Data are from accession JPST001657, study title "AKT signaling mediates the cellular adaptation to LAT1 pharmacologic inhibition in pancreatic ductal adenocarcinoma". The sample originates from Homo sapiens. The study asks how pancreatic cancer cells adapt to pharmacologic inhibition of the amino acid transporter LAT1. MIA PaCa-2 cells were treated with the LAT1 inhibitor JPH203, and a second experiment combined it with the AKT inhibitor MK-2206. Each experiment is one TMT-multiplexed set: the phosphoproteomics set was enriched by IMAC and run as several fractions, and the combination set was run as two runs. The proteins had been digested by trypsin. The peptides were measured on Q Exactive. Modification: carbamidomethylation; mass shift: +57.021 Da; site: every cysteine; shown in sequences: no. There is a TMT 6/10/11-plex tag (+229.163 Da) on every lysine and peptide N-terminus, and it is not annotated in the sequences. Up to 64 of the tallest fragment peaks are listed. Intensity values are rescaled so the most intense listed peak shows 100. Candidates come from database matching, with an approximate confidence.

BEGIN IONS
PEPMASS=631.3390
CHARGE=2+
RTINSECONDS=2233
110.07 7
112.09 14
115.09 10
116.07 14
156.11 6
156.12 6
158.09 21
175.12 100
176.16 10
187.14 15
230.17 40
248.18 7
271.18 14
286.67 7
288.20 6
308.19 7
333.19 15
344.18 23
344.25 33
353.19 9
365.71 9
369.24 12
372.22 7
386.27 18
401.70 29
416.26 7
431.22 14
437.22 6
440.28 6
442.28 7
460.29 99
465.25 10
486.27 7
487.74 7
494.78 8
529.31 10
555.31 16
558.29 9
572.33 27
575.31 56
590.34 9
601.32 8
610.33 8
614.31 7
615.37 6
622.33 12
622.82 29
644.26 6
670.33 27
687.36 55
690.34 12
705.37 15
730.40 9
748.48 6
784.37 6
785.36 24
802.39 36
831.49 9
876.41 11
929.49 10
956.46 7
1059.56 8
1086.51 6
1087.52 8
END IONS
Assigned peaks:
112.09 imm. R-17
158.09 y(1)-17
175.12 y(1)
230.17 whole tag
271.18 y(2)-17
288.20 y(2)
344.18 b(4)^2+
372.22 y(3)-17
386.27 b(1)
401.70 b(5)^2+
437.22 b(6)^2+
440.28 b(2)-17
442.28 y(4)-18
460.29 y(4)
487.74 b(7)^2+
555.31 b(3)-17
558.29 y(5)-17
572.33 b(3)
575.31 y(5)
622.33 p-18^2+
622.82 p-17^2+
670.33 b(4)-17
687.36 b(4)
690.34 y(6)
784.37 b(5)-18
785.36 b(5)-17
802.39 b(5)
876.41 y(8)
956.46 b(7)-18
Best candidate: RADDN(+0.98)ATIR (prob. 99%)
Precursor error: +0.7 ppm
Matched intensity: 68%
Backbone bonds with an ion: 7 of 8
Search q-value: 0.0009
Taxon: Homo sapiens